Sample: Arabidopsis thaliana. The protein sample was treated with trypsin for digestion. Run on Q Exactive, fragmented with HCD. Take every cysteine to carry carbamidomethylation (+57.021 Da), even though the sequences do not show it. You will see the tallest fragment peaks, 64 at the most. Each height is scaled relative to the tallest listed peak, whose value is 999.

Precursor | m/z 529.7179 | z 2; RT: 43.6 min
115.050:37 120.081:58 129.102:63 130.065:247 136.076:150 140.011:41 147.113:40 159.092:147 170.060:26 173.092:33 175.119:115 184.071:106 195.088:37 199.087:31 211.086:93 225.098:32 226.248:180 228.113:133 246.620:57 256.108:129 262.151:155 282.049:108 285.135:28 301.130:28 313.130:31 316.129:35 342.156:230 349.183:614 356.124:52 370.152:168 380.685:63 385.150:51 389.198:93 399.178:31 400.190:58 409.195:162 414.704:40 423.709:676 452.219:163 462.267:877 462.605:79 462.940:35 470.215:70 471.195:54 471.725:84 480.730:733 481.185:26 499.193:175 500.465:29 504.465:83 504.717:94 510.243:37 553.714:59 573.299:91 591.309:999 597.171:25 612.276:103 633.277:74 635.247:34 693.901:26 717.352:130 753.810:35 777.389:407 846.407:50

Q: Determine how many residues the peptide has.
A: Its length is 9 residues.

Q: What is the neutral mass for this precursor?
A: Take the m/z, subtract 1.00728, multiply what remains by 2, and you get 1057.421 Da.

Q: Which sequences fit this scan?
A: GGS[Phospho]WELSSR
Confidence: confident, 99%
Not ruled out: n/a

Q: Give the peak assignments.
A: 591.309 y5, 462.267 y4, 480.730 prec-H3PO4(2+), 423.709 y7-H3PO4(2+), 349.183 y3, 777.389 y6, 499.193 b5-H3PO4, 370.152 b4-H3PO4, 452.219 y8-H3PO4(2+), 262.151 y2, 159.092 W immonium, 175.119 y1, 282.049 b3, 184.071 b3-H3PO4, 612.276 b6-H3PO4, 389.198 y6(2+), 573.299 y5-H2O, 380.685 y6-NH3(2+), 846.407 y7-H3PO4, 115.050 b2, 316.129 int(WE), 597.171 b5